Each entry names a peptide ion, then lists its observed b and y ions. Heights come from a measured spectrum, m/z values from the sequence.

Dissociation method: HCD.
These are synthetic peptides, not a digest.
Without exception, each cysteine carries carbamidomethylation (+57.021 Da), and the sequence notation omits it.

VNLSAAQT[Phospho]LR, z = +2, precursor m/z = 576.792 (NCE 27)
<pre>
175.119;10 = y_1
214.119;96 = b_2
288.203;16 = y_2
327.203;20 = b_3
413.695;2 = y_7^2
414.235;6 = b_4
469.217;2 = y_3
470.237;9 = y_8^2
485.272;2 = b_5
597.276;7 = y_4
668.313;34 = y_5
739.350;55 = y_6
826.382;100 = y_7
939.466;53 = y_8
1053.509;10 = y_9
</pre>

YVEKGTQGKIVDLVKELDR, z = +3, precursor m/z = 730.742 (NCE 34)
<pre>
175.119;99 = y_1
263.139;66 = b_2
290.146;8 = y_2
330.687;12 = y_5^2
380.222;3 = y_6^2
392.182;14 = b_3
403.230;29 = y_3
436.764;8 = y_7^2
494.277;10 = y_8^2
496.264;10 = b_9^2
520.277;6 = b_4
532.273;49 = y_4
543.811;19 = y_9^2
552.806;18 = b_10^2
577.298;9 = b_5
600.353;35 = y_10^2
602.340;10 = b_11^2
659.854;10 = b_12^2
660.367;100 = y_5
664.401;6 = y_11^2
678.346;4 = b_6
692.912;15 = y_12^2
716.396;4 = b_13^2
756.941;7 = y_13^2
759.436;61 = y_6
806.404;9 = b_7
807.465;9 = y_14^2
835.975;52 = y_15^2
863.426;8 = b_8
872.520;53 = y_7
900.023;32 = y_16^2
964.544;37 = y_17^2
987.547;78 = y_8
991.521;14 = b_9
1008.554;4 = b_18^2
1014.078;4 = y_18^2
1086.615;72 = y_9
1199.699;43 = y_10
1327.794;5 = y_11
1384.816;13 = y_12
</pre>

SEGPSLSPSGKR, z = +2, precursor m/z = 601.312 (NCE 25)
<pre>
175.119;3 = y_1
217.082;7 = b_2
274.103;3 = b_3
371.156;1 = b_4
458.188;1 = b_5
464.764;27 = y_9^2
493.275;100 = y_10^2
544.320;18 = y_5
557.796;5 = y_11^2
571.272;5 = b_6
631.352;33 = y_6
658.304;3 = b_7
744.436;6 = y_7
831.468;4 = y_8
928.521;4 = y_9
985.543;8 = y_10
</pre>

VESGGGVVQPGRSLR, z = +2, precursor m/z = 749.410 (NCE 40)
<pre>
175.119;100 = y_1
229.118;79 = b_2
288.203;13 = y_2
316.150;11 = b_3
373.172;1 = b_4
375.235;27 = y_3
407.238;10 = y_7^2
430.193;3 = b_5
456.772;14 = y_8^2
487.215;30 = b_6
506.307;6 = y_9^2
531.336;3 = y_4
534.817;7 = y_10^2
563.328;7 = y_11^2
586.283;20 = b_7
588.358;4 = y_5
591.839;13 = y_12^2
635.355;86 = y_13^2
685.410;31 = y_6
699.876;27 = y_14^2
813.469;10 = y_7
912.537;14 = y_8
1011.606;1 = y_9
1068.627;3 = y_10
1123.585;6 = b_12
1125.649;3 = y_11
1269.702;10 = y_13
1323.702;4 = b_14
1398.745;3 = y_14
</pre>

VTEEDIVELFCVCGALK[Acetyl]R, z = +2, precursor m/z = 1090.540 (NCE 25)
<pre>
175.119;13 = y_1
345.224;14 = y_2
458.309;19 = y_3
529.346;5 = y_4
574.235;23 = b_5
586.367;21 = y_5
687.320;34 = b_6
746.398;42 = y_6
786.388;19 = b_7
845.466;28 = y_7
915.431;27 = b_8
1005.497;82 = y_8
1028.515;21 = b_9
1152.565;100 = y_9
1175.583;14 = b_10
1265.649;56 = y_10
1394.692;77 = y_11
1493.760;52 = y_12
1606.844;5 = y_13
</pre>

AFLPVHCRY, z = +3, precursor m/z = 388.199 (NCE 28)
<pre>
182.081;7 = y_1
219.113;11 = b_2
318.140;22 = y_4^2
338.182;1 = y_2
367.674;7 = y_5^2
416.200;100 = y_6^2
472.742;40 = y_7^2
498.213;11 = y_3
546.276;3 = y_8^2
635.272;33 = y_4
734.340;14 = y_5
831.393;23 = y_6
</pre>

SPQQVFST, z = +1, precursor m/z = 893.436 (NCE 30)
<pre>
120.066;3 = y_1
185.092;13 = b_2
313.151;15 = b_3
441.209;100 = b_4
540.278;58 = b_5
687.346;15 = b_6
</pre>

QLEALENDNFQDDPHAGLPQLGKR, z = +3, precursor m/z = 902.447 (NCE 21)
<pre>
242.150;29 = b_2
371.193;14 = b_3
442.230;7 = b_4
555.314;14 = b_5
587.346;100 = y_11^2
644.860;14 = y_12^2
698.431;14 = y_6
839.937;7 = y_15^2
954.472;21 = y_17^2
1011.493;57 = y_18^2
1076.014;86 = y_19^2
1132.556;36 = y_20^2
1168.075;36 = y_21^2
1173.685;14 = y_11
1232.596;43 = y_22^2
1532.650;14 = b_13
</pre>

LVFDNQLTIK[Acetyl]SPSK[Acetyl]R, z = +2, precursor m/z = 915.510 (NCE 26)
<pre>
175.119;17 = y_1
213.160;21 = b_2
529.309;60 = y_4
589.298;4 = b_5
616.341;85 = y_5
717.357;12 = b_6
735.899;3 = y_12^2
786.447;82 = y_6
809.433;35 = y_13^2
830.441;10 = b_7
899.531;49 = y_7
931.488;6 = b_8
1000.579;100 = y_8
1113.663;55 = y_9
1241.721;14 = y_10
1355.764;11 = y_11
1470.791;18 = y_12
1617.859;14 = y_13
</pre>

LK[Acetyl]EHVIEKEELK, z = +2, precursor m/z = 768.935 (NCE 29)
<pre>
147.113;22 = y_1
260.197;75 = y_2
284.197;75 = b_2
389.239;24 = y_3
413.239;49 = b_3
518.282;16 = y_4
550.298;47 = b_4
562.819;30 = y_9^2
627.340;28 = y_10^2
639.340;98 = b_10^2
646.377;54 = y_5
649.367;74 = b_5
695.882;95 = b_11^2
712.393;72 = y_11^2
762.451;31 = b_6
775.420;25 = y_6
888.504;100 = y_7
891.493;70 = b_7
987.572;55 = y_8
1019.588;18 = b_8
1124.631;77 = y_9
1253.674;89 = y_10
1277.674;73 = b_10
1390.758;21 = b_11
</pre>

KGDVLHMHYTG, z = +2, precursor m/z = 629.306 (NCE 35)
<pre>
177.087;38 = y_2
186.124;13 = b_2
301.151;16 = b_3
325.685;11 = b_6^2
340.150;22 = y_3
391.205;4 = b_7^2
400.219;16 = b_4
459.734;100 = b_8^2
477.209;49 = y_4
513.303;18 = b_5
536.748;2 = y_9^2
541.266;44 = b_9^2
565.258;4 = y_10^2
591.790;15 = b_10^2
608.250;18 = y_5
650.362;42 = b_6
745.309;22 = y_6
781.403;75 = b_7
858.393;11 = y_7
918.461;38 = b_8
957.461;5 = y_8
1072.488;4 = y_9
1081.525;4 = b_9
1129.510;16 = y_10
</pre>

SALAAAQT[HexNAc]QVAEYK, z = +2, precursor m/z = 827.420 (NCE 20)
<pre>
147.113;26 = y_1
159.076;5 = b_2
272.160;33 = b_3
310.176;100 = y_2
343.198;60 = b_4
414.235;76 = b_5
439.219;56 = y_3
485.272;40 = b_6
510.256;57 = y_4
609.324;23 = y_5
613.330;37 = b_7
737.383;29 = y_6
1041.510;10 = y_7
1169.568;22 = y_8
1240.606;27 = y_9
1311.643;17 = y_10
</pre>